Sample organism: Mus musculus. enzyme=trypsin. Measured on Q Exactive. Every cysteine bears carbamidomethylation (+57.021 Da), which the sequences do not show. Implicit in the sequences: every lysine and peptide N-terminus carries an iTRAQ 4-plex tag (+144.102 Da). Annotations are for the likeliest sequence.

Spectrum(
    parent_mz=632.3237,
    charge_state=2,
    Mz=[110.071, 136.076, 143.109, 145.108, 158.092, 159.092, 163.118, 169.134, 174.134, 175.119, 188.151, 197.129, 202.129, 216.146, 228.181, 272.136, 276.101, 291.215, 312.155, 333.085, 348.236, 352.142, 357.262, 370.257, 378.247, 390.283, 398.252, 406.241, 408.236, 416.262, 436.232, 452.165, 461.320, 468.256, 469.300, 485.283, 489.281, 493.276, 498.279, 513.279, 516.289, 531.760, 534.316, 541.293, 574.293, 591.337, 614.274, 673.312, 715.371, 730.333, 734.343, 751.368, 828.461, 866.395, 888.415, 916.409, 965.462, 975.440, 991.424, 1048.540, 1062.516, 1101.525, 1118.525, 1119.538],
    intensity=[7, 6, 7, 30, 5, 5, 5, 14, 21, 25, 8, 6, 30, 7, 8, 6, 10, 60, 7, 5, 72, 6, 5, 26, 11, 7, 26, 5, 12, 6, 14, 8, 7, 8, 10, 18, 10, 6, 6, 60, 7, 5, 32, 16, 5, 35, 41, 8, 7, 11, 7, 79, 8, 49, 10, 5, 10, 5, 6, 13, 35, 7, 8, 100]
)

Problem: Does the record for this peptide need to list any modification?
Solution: No, none to report.

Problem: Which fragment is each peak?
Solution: {"291.215": "y1", "348.236": "y2", "534.316": "y3", "591.337": "y4", "751.368": "y5", "866.395": "y6", "965.462": "y7", "1062.516": "y8", "531.760": "y8^2", "202.129": "b1", "398.252": "b3", "513.279": "b4", "673.312": "b5", "730.333": "b6", "916.409": "b7", "734.343": "y5-17", "174.134": "a1", "370.257": "a3", "485.283": "a4", "888.415": "a7", "169.134": "int. PV-28", "197.129": "int. PV", "312.155": "int. PVD", "333.085": "int. DCG", "159.092": "W immonium", "145.108": "tag ion"}

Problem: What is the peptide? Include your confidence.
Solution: GPVDCGWGK, probability 99%